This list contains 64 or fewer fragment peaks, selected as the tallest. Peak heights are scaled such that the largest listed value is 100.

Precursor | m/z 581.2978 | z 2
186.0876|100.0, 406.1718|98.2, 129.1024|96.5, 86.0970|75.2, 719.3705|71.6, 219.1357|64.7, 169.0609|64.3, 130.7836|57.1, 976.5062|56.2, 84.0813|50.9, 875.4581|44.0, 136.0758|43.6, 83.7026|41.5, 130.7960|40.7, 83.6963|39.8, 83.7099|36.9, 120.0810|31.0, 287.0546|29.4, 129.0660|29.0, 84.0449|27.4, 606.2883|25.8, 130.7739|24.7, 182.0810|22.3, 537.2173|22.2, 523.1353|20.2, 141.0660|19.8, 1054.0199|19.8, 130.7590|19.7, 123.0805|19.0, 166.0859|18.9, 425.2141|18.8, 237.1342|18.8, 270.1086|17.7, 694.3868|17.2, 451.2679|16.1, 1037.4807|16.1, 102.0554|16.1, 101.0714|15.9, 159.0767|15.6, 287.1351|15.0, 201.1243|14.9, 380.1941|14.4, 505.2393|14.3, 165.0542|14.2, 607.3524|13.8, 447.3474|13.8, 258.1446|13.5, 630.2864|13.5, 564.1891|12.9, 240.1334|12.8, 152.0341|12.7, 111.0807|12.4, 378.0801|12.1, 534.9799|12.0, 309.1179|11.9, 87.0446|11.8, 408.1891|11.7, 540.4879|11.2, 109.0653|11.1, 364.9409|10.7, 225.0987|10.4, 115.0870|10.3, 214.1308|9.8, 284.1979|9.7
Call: GQTGVLTVHSY [0.99]
Mods: none; Precursor error: -1.3 ppm; Backbone bonds with an ion: 7 of 10; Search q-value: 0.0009; Source protein: Lysine-specific demethylase 4A (KDM4A, O75164); Position in protein: 537-547; Organism: Homo sapiens; Residues whose order the peaks leave open: G1-Q2, G4-V5, H9-S10
Labelled peaks: 84.0449 imm Q-NH3, 86.0970 imm L/I, 101.0714 imm Q, 136.0758 imm Y, 169.0609 b2-NH3, 182.0810 y1, 186.0876 b2, 240.1334 int TGV-H2O, 258.1446 int TGV, 270.1086 b3-NH3, 287.1351 b3, 406.1718 y3, 425.2141 b5-H2O, 451.2679 int LTVH, 505.2393 y4, 606.2883 y5, 719.3705 y6, 875.4581 y8, 976.5062 y9

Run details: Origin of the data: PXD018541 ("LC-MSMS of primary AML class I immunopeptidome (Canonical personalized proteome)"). The sample is from Homo sapiens. About 98 million thawed leukemic blasts were snap-frozen. MHC class I peptides were immunopurified and analysed by label-free LC-MS/MS on a Q Exactive HF, mostly in two technical replicates per sample. The sample: material: leukemic blasts; clinical group: acute myeloid leukemia; extract: MHC class I peptides. These are peptides measured without any protease digest. MS used: Q Exactive HF.